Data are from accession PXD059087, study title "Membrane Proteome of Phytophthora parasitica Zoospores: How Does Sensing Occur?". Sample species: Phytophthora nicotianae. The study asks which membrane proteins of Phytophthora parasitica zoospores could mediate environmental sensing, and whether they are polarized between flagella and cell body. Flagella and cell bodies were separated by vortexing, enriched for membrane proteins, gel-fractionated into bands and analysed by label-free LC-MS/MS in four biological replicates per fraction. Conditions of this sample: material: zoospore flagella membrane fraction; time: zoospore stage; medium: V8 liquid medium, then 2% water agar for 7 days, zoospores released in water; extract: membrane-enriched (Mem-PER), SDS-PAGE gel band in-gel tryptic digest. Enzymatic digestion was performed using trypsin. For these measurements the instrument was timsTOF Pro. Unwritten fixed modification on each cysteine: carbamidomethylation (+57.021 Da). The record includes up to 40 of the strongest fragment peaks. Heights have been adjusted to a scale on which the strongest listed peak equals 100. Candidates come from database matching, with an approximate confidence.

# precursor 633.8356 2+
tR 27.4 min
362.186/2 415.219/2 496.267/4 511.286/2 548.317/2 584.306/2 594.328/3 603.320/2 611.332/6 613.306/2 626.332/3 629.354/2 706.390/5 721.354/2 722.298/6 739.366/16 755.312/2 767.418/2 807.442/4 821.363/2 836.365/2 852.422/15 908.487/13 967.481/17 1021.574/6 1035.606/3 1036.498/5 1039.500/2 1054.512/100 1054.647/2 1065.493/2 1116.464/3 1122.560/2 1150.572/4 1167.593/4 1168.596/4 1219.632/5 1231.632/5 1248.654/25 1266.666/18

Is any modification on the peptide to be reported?
Negative.

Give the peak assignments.
- b4, 415.219
- y10^2, 584.306
- y6-H2O, 721.354
- y6, 739.366
- y8, 967.481
- y9-H2O, 1036.498
- y9, 1054.512
- y10-NH3, 1150.572
- y10, 1167.593
- y10 13C, 1168.596
- prec, 1266.666

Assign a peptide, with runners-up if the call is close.
VLSDLENYVSK
How sure: confident